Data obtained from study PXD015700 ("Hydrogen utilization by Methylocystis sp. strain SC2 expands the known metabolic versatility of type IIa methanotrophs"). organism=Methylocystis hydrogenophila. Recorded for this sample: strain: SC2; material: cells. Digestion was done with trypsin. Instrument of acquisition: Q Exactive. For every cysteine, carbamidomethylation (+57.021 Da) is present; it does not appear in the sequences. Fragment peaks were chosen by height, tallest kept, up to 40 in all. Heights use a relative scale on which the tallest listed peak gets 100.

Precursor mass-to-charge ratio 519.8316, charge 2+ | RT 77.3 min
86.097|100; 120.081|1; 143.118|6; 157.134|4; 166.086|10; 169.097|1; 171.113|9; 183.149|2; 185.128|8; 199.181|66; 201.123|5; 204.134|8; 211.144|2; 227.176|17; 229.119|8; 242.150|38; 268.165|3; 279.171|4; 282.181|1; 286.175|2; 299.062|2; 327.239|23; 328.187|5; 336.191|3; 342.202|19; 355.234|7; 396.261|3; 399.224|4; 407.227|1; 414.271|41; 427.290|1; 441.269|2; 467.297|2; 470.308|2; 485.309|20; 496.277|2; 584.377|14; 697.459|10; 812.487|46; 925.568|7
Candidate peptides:
#1 LIDLVAPIGK [low, 50%]
#2 IIDLVAPIGK [low, 50%]
The sequence fits with Ile and with Leu.
Labelled peaks, taking the likeliest candidate: [(86.097, "immonium L/I"), (143.118, "VA-CO internal"), (169.097, "AP internal"), (171.113, "VA internal"), (183.149, "PI-CO internal"), (199.181, "a2+"), (201.123, "ID-CO internal"), (204.134, "y2+"), (211.144, "PI internal"), (227.176, "b2+"), (229.119, "ID internal"), (268.165, "VAP internal"), (282.181, "API internal"), (328.187, "DLV internal"), (342.202, "b3+"), (396.261, "y4-H2O+"), (399.224, "DLVA internal"), (414.271, "y4+"), (441.269, "IDLV internal"), (485.309, "y5+"), (584.377, "y6+"), (697.459, "y7+"), (812.487, "y8+"), (925.568, "y9+")]